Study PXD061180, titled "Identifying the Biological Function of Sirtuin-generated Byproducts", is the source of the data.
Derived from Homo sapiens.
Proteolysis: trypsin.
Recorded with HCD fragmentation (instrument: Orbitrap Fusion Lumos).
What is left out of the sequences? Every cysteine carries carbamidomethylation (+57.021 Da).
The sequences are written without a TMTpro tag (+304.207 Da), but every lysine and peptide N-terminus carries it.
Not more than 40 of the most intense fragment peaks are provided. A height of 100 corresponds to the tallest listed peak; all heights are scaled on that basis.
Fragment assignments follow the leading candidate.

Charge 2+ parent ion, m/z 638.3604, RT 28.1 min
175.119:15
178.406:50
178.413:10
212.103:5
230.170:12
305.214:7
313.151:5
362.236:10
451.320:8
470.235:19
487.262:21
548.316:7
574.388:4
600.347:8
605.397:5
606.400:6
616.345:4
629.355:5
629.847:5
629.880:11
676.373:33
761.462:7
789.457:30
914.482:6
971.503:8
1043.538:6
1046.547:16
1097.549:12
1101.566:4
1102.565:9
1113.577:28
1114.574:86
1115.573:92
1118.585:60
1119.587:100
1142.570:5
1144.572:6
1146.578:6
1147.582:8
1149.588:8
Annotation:
- 175.119: y1+
- 305.214: tag ion
- 313.151: int(PNT)
- 362.236: b1+
- 470.235: y4-NH3+
- 487.262: y4+
- 548.316: b2+
- 600.347: y5+
- 629.355: precursor-H2O++
- 629.847: precursor-NH3++
- 676.373: b3+
- 761.462: a4+
- 789.457: b4+
- 914.482: y7+
Putative IDs:
- GWQLPNTR 0.98
PTMs: only the fixed ones
Formula: C51[13C]7H91N15[15N]2O15
Calculated mass: 1274.7056 Da
Mass error: +0.5 ppm
Explained intensity: 24%
Bonds covered: 5 of 7
Protein's organism: Homo sapiens
Neutral mass: 1274.706 Da
Peptide ends: one end was not made by the enzyme
Stretches of unproven order: P5-T7